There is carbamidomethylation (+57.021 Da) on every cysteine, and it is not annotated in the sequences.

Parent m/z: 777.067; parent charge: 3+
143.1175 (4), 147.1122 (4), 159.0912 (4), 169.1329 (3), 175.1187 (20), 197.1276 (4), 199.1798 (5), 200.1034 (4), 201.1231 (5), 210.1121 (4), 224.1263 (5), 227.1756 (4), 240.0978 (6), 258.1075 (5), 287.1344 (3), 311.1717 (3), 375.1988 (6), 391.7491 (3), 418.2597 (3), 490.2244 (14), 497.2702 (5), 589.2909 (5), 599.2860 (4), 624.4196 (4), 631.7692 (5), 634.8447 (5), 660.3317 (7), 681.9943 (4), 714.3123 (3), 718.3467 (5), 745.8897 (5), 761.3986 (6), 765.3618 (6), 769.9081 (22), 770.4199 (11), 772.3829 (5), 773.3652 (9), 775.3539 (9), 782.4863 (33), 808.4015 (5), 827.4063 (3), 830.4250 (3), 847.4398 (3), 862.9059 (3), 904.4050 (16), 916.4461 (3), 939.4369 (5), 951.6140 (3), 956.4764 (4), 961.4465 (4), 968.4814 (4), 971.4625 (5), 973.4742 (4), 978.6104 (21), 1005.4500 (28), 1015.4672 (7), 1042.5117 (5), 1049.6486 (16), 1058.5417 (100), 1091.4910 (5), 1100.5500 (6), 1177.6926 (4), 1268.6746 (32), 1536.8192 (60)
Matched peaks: 175.12 (y1 +R), 375.20 (y3 +AE), 490.22 (y4 +D), 589.29 (y5 +V), 660.33 (y6 +A), 775.35 (y7 +D), 904.41 (y8 +E), 1005.45 (y9 +T), 624.42 (b5), 782.49 (b7 +GT), 391.75 (b7^2), 978.61 (b9 +PV), 1049.65 (b10 +A), 1177.69 (b11 +Q), 287.13 (y2-NH3), 631.77 (y11-H2O^2), 765.36 (y14-H2O^2), 1536.82 (b14-H2O), 169.13 (PV-CO internal), 197.13 (PV internal), 199.18 (IL-CO internal), 200.10 (AQ internal), 227.18 (IL internal)
Best candidate: RILLQGTPVAQM[+15.9949]TEDAVDAER 99%
PTMs: oxidation on M12
Intensity explained: 46%
Bond coverage: 13 of 20
Protein: Complement C3 (C3, P01024)
Protein positions: 979-999
Residues the ladder does not order: R1-Q5, G6-T7, P8-V9, A19-E20

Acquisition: Source species: Homo sapiens. The proteins were cleaved with trypsin. Instrument used: Q Exactive.